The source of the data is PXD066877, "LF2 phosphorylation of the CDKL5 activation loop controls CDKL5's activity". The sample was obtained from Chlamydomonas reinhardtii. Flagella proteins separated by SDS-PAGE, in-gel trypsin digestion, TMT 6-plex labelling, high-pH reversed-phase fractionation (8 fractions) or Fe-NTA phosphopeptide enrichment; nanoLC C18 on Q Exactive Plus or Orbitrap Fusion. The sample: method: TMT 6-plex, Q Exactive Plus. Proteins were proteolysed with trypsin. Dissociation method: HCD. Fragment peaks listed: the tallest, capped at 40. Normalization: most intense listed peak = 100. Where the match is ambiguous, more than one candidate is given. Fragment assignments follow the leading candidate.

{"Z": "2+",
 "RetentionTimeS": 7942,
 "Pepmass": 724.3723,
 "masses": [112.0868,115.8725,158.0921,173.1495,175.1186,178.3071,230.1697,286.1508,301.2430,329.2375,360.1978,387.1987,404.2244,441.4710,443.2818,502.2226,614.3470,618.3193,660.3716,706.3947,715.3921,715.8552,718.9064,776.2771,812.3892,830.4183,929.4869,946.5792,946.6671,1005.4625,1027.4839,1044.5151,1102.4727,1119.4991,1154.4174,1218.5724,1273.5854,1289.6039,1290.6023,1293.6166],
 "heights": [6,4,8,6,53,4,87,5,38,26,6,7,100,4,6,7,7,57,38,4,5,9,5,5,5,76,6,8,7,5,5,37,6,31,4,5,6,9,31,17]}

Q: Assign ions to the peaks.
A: 175.1186 [y1] | 404.2244 [y3] | 618.3193 [y5] | 1005.4625 [y9] | 1119.4991 [y10] | 329.2375 [b1] | 443.2818 [b2] | 614.3470 [b4] | 715.3921 [b5] | 830.4183 [b6] | 929.4869 [b7] | 1044.5151 [b8] | 158.0921 [y1-NH3] | 286.1508 [y2-NH3] | 387.1987 [y3-NH3] | 502.2226 [y4-NH3] | 1102.4727 [y10-NH3] | 1027.4839 [b8-NH3] | 301.2430 [a1] | 715.8552 [precursor-NH3^2] | 112.0868 [imm R-NH3] | 230.1697 [tag ion]

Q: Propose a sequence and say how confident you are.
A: [+229.1629]-VNGNTDVDTQR (99%)

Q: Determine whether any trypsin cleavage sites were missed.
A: No, none.

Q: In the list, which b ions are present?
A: b1, b2, b4, b5, b6, b7 and b8.